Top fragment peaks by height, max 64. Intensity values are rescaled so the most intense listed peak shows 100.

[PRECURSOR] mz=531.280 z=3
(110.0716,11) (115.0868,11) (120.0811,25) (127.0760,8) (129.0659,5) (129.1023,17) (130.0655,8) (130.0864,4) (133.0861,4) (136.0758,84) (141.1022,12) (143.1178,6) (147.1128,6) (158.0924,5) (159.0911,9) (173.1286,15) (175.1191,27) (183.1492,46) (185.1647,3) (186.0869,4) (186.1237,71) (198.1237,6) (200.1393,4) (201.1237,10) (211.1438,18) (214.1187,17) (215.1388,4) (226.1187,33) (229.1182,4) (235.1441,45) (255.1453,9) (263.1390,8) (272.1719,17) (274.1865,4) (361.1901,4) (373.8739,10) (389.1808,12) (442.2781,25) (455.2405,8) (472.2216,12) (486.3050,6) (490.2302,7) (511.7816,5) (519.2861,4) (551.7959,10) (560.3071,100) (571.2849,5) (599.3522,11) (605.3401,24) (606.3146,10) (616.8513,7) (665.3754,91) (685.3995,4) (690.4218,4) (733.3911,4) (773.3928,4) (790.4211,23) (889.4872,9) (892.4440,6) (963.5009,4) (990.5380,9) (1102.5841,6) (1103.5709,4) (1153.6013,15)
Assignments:
| m/z | ion |
|---|---|
| 136.0758 | immonium Y |
| 186.1237 | a2 |
| 175.1191 | y1 |
| 442.2781 | y4 |
| 605.3401 | y5 |
| 790.4211 | y7 |
| 272.1719 | y2 |
| 214.1187 | b2 |
| 1153.6013 | y10 |
| 389.1808 | int PQY |
| 889.4872 | y8 |
| 255.1453 | y2-NH3 |
| 990.5380 | y9 |
| 490.2302 | int PQYT |
| 158.0924 | y1-NH3 |
| 773.3928 | y7-NH3 |
Proposed peptides: {"[Carbamidomethyl]-GVPQYTVGQYGIPR": "65%", "another sequence or form": "35%"}
Precursor neutral mass: 1590.818 Da

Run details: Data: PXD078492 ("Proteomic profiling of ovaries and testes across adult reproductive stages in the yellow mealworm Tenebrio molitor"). Organism of origin: Tenebrio molitor. Recorded for this sample: material: ovary; time: 1 days post-eclosion. The proteins were cleaved with trypsin. MS instrument: Q Exactive HF | fragmentation: HCD.